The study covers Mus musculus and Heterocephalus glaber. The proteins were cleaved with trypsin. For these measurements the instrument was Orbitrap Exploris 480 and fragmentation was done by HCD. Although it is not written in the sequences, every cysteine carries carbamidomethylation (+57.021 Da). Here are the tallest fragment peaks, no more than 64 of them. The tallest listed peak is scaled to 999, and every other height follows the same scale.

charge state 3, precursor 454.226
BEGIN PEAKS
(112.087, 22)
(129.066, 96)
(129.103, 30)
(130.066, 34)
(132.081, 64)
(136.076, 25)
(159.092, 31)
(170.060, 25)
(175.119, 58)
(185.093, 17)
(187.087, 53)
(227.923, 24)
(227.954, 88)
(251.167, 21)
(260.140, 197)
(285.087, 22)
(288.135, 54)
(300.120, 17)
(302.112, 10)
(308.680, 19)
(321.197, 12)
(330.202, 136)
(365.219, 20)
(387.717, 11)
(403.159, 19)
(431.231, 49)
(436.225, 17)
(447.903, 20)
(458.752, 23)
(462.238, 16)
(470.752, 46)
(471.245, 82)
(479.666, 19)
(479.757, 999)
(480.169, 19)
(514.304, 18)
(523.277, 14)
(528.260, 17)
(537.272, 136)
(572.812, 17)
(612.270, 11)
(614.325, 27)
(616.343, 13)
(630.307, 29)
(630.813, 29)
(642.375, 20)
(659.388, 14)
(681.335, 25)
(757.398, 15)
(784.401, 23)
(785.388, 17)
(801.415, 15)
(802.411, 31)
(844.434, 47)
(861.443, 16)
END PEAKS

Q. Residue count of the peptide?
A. The peptide has 11 residues.

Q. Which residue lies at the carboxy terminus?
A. It is arginine (R).

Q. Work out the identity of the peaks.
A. 175.119: y1+ +R, 659.388: y5+, 330.202: y5++, 387.717: y6++ +D, 861.443: y7+ +S, 431.231: y7++, 479.757: y8++ +P, 537.272: y9++ +D, 630.307: y10++ +W, 288.135: b2+ +TW, 403.159: b3+ +D, 514.304: y4-NH3+, 642.375: y5-NH3+, 321.197: y5-H2O++, 757.398: y6-NH3+, 844.434: y7-NH3+, 470.752: y8-H2O++, 471.245: y8-NH3++, 528.260: y9-H2O++, 260.140: a2+, 185.093: internal PS, 300.120: internal DPS, 302.112: internal WD, 112.087: imm(R-NH3), 159.092: imm(W), 630.813: y10++ iso1

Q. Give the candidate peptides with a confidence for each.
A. TWDPSDQSLRR, probability 0.99

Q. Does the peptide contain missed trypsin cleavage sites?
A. Missed sites: 1, after R10.

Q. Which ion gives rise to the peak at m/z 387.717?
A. That's y6++ at m/z 387.717, in other words the last 6 residues (DQSLRR), charge 2+.

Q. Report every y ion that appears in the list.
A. y1, y5, y6, y7, y8, y9 and y10.